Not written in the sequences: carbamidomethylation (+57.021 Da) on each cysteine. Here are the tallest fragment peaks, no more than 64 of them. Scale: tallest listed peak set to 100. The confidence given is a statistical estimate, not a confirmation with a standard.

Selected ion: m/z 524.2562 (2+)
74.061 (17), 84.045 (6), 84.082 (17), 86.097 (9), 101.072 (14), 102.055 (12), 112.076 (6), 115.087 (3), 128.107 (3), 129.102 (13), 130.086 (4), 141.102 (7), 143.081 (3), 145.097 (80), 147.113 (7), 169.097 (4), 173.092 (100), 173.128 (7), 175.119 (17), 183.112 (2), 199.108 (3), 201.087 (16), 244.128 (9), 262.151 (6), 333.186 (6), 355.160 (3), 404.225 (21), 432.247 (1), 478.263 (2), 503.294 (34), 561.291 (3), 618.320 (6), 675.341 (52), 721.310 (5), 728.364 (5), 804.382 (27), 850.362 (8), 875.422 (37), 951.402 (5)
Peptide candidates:
#1 TAAEGDVAASR 99%
Precursor mass error: -1.3 ppm
Intensity explained: 79%
Bonds covered: 9 of 10
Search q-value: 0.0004
Protein's organism: Leishmania mexicana
Precursor neutral mass: 1046.498 Da
Order taken from the database: T1-A2
Peak annotations: y(1)+ +R = 175.119, y(2)+ +S = 262.151, y(3)+ +A = 333.186, y(4)+ +A = 404.225, y(5)+ +V = 503.294, y(6)+ +D = 618.320, y(7)+ +G = 675.341, y(8)+ +E = 804.382, y(9)+ +A = 875.422, b(2)+ +TA = 173.092, b(3)+ +A = 244.128, b(4)-H2O+ = 355.160, a(1)+ = 74.061, a(2)+ = 145.097, AA-CO internal = 115.087, AA internal = 143.081, AE internal = 201.087, imm(E-H2O) = 84.045, imm(E) = 102.055

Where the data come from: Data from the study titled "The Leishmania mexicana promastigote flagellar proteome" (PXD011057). Taxonomy: Leishmania mexicana MHOM/GT/2001/U1103. Sample details: run type: fraction series; time: promastigote stage; material: deflagellated cell bodies; extract: detergent-soluble (1% octylglucoside supernatant); fraction: gel slice 3. The digestion used trypsin. These spectra were measured on Q Exactive.